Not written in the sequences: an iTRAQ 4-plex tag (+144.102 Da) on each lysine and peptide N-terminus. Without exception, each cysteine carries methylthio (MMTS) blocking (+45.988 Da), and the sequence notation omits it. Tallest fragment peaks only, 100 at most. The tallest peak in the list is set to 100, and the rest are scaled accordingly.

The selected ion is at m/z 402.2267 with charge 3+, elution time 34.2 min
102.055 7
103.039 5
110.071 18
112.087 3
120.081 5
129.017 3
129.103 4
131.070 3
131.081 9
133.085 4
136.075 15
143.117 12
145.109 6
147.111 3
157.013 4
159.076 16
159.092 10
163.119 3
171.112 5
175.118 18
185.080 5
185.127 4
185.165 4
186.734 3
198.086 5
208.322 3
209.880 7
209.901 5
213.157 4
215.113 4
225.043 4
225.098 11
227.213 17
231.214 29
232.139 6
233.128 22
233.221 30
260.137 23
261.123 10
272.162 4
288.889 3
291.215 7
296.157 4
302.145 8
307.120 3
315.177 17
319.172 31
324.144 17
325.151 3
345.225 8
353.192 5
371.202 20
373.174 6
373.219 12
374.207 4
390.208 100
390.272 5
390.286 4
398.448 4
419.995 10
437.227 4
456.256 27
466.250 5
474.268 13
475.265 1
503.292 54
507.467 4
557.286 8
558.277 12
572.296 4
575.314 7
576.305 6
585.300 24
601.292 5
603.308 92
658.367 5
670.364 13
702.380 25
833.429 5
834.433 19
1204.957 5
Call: DITEVIASGR [confident]
Molecular formula: C48[13C]3H89N14[15N]O18; Monoisotopic mass: 1203.6581 Da; Share of listed intensity explained: 53%; Backbone bonds with an ion: 9 of 9
Peaks accounted for: [(102.055, "imm E"), (112.087, "imm R-NH3"), (131.081, "int(AS-CO)"), (145.109, "tag ion"), (159.076, "int(AS)"), (175.118, "y1"), (185.127, "int(IA)"), (185.165, "int(VI-CO)"), (213.157, "int(VI)"), (215.113, "y2-NH3"), (232.139, "y2"), (260.137, "b1"), (302.145, "y3-NH3"), (319.172, "y3"), (345.225, "a2"), (373.219, "b2"), (390.208, "y4"), (456.256, "b3-H2O"), (474.268, "b3"), (503.292, "y5"), (575.314, "a4"), (585.300, "b4-H2O"), (603.308, "b4"), (702.380, "b5")]

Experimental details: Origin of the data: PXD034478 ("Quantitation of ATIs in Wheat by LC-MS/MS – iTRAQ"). Species in the dataset: Triticum aestivum and Triticum turgidum subsp. durum. Sample details: material: wholemeal flour (grain); extract: total extractable protein (50% 1-propanol, Tris-HCl, DTT), tryptic peptides; itraq mix: control cultivar (114, 116) and ATI-silenced line (115, 117). Peptides were produced with trypsin as the protease. The instrument used was Q Exactive HF.